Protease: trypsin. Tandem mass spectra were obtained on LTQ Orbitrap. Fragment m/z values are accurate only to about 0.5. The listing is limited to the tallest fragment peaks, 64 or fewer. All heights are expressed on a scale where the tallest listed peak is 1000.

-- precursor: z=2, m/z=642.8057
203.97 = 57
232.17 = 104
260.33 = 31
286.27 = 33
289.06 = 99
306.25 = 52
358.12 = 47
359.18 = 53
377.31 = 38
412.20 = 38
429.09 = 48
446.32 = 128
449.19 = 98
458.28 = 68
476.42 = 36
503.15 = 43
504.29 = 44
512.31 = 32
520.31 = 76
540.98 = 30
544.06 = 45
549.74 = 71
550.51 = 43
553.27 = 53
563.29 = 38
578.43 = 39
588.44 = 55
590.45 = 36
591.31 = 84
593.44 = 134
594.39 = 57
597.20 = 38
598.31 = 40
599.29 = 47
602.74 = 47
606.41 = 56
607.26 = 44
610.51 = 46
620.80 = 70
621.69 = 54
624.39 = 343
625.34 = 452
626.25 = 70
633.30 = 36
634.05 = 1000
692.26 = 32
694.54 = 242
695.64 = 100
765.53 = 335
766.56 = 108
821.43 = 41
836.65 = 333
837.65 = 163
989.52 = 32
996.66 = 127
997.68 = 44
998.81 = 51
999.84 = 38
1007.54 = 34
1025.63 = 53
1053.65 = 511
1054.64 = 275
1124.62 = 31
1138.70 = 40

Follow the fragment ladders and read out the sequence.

The 2+ precursor at m/z 642.8057 corresponds to a neutral mass of 1283.597 Da.

Reading from the C-terminal end, the y series starts at water plus a proton (19.018):
y2 260.33: +241.31 = possibly K/Q + L/I
y(n) 446.32: +185.99 = possibly W, or A + D, or E + G, or S + V
y(n) 593.44: +147.12 = F
y(n) 694.54: +101.10 = T
y(n) 765.53: +70.99 = A
y(n) 836.65: +71.12 = A
y(n) 996.66: +160.01 = C(+57.02)
y(n) 1053.65: +56.99 = G
y(n) 1124.62: +70.97 = A
MH+ exceeds the last y ion by 159.98, corresponding to C(+57.02)

b ions: N-terminus first, starting mass one proton (1.007):
b2 232.17: +231.16 = possibly A + C(+57.02)
b3 289.06: +56.89 = G
b4 449.19: +160.13 = C(+57.02)
b5 520.31: +71.12 = A
b6 591.31: +71.00 = A
b7 692.26: +100.95 = T
b(n) 1025.63: +333.37 = possibly F + W, or M(+15.99) + W
b(n) 1138.70: +113.07 = L/I
End of the b ladder to MH+ - H2O: 127.89 = K/Q

Sequence with mass gaps: C(cam)AGC(cam)AATF[gap 185.99]L(K/Q). Leu and Ile weigh the same, so both are written L.

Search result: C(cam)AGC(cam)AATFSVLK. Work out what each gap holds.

- SV: calculated 186.100, observed 185.99
Total: 1283.600 Da calculated, 1283.597 Da from the precursor.

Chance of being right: 0.99
Explained peaks: y2 (260.33), y4 (446.32), y5 (593.44), y6 (694.54), y7 (765.53), y8 (836.65), y9 (996.66), y10 (1053.65), y11 (1124.62), b2 (232.17), b3 (289.06), b4 (449.19), b5 (520.31), b6 (591.31), b7 (692.26), b10 (1025.63), b11 (1138.70), b8-H2O (821.43), b10-H2O (1007.54), precursor-H2O 2+ (634.05), y5 13C (594.39), y6 13C (695.64), y7 13C (766.56), y8 13C (837.65), y9 13C (997.68), y10 13C (1054.64)